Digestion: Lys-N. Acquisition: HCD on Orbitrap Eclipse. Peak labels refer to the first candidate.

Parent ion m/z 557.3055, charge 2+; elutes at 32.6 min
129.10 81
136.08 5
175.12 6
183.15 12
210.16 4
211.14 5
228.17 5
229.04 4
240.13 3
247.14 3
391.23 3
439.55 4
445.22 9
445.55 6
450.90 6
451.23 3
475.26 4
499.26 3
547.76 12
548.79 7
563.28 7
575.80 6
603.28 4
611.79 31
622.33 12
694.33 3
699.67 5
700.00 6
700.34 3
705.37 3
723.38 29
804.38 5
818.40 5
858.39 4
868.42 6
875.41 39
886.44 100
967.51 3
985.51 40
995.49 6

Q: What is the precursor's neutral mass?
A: 1112.596 Da, calculated as (m/z − 1.00728) × 2.

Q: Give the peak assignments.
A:
* 175.12 = y1 +R
* 475.26 = y4 +NSV
* 622.33 = y5 +F
* 723.38 = y6 +T
* 886.44 = y7 +Y
* 985.51 = y8 +V
* 228.17 = b2 +KV
* 391.23 = b3 +Y
* 705.37 = y6-H2O
* 868.42 = y7-H2O
* 967.51 = y8-H2O
* 210.16 = b2-H2O
* 211.14 = b2-NH3
* 548.79 = parent-NH3²⁺
* 136.08 = immonium Y

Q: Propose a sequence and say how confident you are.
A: KVYTFNSVR - near certain

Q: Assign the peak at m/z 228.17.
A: The peak at m/z 228.17 is assigned to b2, which represents the first 2 residues (KV), charge 1+.

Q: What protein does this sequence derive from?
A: Plasma membrane calcium-transporting ATPase 3 (ATP2B3, Q16720), residues 572 to 580; number of other genes with the same peptide: 3.

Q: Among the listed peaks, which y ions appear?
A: y1, y4, y5, y6, y7 and y8.

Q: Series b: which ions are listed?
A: b2 and b3.